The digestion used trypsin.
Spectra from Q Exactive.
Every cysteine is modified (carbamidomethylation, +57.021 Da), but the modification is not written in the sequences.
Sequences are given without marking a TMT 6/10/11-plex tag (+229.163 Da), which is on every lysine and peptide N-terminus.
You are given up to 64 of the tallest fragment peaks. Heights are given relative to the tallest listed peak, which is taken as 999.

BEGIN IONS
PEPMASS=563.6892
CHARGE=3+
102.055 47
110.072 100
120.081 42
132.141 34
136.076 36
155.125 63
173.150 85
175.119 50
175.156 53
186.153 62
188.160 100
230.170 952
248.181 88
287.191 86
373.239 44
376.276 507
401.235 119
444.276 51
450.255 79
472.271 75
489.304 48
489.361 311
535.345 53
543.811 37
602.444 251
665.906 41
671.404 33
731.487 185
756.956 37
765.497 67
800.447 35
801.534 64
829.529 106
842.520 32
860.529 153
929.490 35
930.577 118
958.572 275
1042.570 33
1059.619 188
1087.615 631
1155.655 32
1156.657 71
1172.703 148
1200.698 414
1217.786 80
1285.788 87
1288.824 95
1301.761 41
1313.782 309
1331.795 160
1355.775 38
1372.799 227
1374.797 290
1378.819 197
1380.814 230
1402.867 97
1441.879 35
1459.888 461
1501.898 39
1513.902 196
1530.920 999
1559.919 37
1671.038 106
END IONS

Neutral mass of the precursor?
Using (m/z − 1.00728) × 3, the mass is 1688.046 Da.

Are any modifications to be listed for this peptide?
No modifications to list.

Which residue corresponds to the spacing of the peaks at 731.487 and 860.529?
A gap of 129.042 fits glutamate (E), residue mass 129.043.

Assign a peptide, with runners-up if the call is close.
1. GNAKEELLK | 99%

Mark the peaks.
- imm(E), 102.055
- tag ion, 230.170
- b1, 287.191
- a2, 373.239
- y1, 376.276
- b2, 401.235
- a3, 444.276
- b3, 472.271
- y2, 489.361
- y3, 602.444
- y4, 731.487
- a4, 801.534
- b4, 829.529
- y5-H2O, 842.520
- y5, 860.529
- a5, 930.577
- b5, 958.572
- a6, 1059.619
- b6, 1087.615
- a7, 1172.703
- b7, 1200.698
- y6, 1217.786
- a8, 1285.788
- y7, 1288.824
- b8, 1313.782
- y8, 1402.867

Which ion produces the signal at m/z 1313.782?
At m/z 1313.782: b8, corresponding to the first 8 residues (GNAKEELL), charge 1+.

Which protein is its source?
Universal stress protein (DQU50_05110, A0AAX2YZX1), residues 85 to 93; number of other genes with the same peptide: 4.

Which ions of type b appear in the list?
b1, b2, b3, b4, b5, b6, b7 and b8.

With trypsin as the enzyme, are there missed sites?
Missed cleavages: 1; C-terminal to K4.